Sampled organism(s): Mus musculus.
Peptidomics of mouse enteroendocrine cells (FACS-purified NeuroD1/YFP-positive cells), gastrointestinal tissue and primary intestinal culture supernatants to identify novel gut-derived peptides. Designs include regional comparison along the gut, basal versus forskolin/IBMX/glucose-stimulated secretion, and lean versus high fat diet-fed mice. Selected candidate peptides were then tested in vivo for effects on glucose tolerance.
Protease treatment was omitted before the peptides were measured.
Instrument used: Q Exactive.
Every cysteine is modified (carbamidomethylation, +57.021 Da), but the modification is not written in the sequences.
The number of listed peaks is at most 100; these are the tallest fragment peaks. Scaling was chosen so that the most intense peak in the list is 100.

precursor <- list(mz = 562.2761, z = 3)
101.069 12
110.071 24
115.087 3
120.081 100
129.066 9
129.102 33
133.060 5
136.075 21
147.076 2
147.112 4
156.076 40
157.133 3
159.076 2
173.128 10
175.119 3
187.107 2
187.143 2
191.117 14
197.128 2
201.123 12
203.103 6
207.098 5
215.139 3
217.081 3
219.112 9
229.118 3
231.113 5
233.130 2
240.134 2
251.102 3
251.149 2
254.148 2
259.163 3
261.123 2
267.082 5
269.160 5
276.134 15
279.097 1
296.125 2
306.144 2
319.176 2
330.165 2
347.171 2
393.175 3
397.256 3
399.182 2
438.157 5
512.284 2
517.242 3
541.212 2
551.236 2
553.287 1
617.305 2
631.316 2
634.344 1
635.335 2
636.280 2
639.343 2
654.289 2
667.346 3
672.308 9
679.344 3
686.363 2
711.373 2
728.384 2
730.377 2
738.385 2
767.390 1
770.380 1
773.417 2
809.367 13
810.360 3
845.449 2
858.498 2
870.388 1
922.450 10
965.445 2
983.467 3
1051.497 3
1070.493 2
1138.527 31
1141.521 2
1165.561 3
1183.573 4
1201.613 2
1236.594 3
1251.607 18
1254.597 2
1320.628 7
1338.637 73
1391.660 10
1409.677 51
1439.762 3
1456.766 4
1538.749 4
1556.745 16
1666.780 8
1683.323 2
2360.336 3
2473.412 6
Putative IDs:
  GAFASLSELHCDKLH, 99%
Mods: only the fixed ones
Formula: C73H113N21O23S
Monoisotopic mass: 1683.8039 Da
Error: +1.5 ppm
Cleavages seen: 13 of 14
Neutral mass: 1683.806 Da
Matched peaks: 156.076 [y1]; 269.160 [y2]; 397.256 [y3]; 512.284 [y4]; 672.308 [y5]; 809.367 [y6]; 922.450 [y7]; 1051.497 [y8]; 1138.527 [y9]; 1251.607 [y10]; 1338.637 [y11]; 1409.677 [y12]; 1556.745 [y13]; 129.066 [b2]; 276.134 [b3]; 347.171 [b4]; 251.149 [y2-H2O]; 517.242 [y8-H2O^2+]; 617.305 [y10-H2O^2+]; 1320.628 [y11-H2O]; 1391.660 [y12-H2O]; 1538.749 [y13-H2O]; 319.176 [a4]; 159.076 [internal-AS]; 173.128 [internal-SL-CO]; 191.117 [internal-AF-CO]; 201.123 [internal-SL]; 217.081 [internal-SE]; 219.112 [internal-AF]; 306.144 [internal-FAS]; 330.165 [internal-LSE]; 110.071 [imm H]; 120.081 [imm F]